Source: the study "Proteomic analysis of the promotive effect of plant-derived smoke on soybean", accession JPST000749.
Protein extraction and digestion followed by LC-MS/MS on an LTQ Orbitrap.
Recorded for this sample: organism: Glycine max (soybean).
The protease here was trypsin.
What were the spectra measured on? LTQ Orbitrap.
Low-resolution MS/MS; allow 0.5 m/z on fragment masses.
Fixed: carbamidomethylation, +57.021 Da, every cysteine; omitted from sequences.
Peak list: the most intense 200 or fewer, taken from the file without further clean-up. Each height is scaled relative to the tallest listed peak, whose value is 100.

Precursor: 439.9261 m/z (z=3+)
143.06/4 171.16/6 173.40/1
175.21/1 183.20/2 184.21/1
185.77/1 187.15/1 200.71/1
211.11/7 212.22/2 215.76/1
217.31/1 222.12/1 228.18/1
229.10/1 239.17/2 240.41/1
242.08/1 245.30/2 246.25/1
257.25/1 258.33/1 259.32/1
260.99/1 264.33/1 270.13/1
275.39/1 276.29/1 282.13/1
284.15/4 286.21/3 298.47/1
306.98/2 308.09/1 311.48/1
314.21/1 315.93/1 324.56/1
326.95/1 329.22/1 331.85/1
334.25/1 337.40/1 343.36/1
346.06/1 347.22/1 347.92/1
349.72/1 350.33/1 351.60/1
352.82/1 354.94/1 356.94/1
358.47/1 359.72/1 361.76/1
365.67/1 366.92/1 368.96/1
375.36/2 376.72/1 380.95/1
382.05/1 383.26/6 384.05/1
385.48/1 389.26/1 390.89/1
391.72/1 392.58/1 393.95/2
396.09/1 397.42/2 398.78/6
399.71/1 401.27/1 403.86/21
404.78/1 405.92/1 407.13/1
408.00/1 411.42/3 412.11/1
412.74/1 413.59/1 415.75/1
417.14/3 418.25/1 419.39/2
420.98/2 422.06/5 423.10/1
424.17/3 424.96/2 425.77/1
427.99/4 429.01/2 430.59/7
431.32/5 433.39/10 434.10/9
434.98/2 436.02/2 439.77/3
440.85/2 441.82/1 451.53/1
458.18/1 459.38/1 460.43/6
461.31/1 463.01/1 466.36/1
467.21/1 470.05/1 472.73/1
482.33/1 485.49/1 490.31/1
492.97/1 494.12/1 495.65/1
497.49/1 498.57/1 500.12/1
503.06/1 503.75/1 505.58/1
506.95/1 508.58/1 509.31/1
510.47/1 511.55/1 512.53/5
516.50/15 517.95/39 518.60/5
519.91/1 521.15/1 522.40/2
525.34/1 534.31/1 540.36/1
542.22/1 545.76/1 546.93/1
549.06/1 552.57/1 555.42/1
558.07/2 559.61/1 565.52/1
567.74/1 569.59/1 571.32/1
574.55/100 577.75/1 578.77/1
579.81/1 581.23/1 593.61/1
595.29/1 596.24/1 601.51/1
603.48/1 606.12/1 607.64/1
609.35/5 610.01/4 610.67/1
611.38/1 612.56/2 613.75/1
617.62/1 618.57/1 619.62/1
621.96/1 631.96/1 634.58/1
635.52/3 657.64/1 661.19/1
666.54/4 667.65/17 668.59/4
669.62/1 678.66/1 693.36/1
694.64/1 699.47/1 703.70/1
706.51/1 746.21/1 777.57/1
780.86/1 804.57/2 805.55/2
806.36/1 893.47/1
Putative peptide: GLLDLGHPLLNR
Match probability: 99%
Modified residues: none
Monoisotopic mass: 1316.7565 Da
Mass error: +0.0 ppm
Intensity explained: 41%
Bonds covered: 4 of 11
Order not fixed by the main ion series: G1-L2, G6-R12
What each peak is:
- y7 2+, 403.86
- y8 2+, 460.43
- y9 2+, 517.95
- y10 2+, 574.55
- b2, 171.16
- b3, 284.15
- prec-H2O 3+, 434.10